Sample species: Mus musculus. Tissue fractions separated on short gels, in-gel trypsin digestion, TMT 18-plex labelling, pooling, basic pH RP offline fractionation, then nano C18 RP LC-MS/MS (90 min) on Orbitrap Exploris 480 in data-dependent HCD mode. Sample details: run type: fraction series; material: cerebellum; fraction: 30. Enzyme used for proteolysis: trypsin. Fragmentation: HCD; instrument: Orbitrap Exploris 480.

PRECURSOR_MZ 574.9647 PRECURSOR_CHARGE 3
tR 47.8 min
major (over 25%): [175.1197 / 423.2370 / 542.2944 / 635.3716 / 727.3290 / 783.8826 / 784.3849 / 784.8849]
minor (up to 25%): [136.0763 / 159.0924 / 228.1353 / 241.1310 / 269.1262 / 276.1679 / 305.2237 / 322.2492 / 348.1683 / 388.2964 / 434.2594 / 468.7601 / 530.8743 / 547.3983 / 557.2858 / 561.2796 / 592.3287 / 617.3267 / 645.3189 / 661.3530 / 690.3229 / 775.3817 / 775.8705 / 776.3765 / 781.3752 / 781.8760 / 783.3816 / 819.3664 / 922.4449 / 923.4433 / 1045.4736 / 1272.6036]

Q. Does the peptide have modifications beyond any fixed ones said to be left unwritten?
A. Yes. To report: a TMTpro tag on the N-terminus.

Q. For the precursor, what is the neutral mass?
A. 1721.872 Da. Working: subtract the proton mass 1.00728 from the m/z, then multiply by 3.

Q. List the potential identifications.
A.
* [+304.2071]-ELNSREEAWER [99%]

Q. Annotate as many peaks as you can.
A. [(175.1197, "y1"), (159.0924, "Imm-W"), (819.3664, "y6"), (561.2796, "y4"), (434.2594, "b1"), (1272.6036, "y10-NH3"), (690.3229, "y5"), (617.3267, "b8²⁺"), (645.3189, "y10²⁺"), (1045.4736, "y8-NH3")]

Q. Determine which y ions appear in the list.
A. y1, y4, y5, y6 and y10.

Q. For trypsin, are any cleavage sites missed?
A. Count: 1. Location: after R5.

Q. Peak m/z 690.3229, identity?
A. m/z 690.3229 is assigned as y5, that is, the last 5 residues (EAWER), charge 1+.

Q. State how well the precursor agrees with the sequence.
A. That is an error of +3.8 ppm, since the calculated m/z is 574.9625.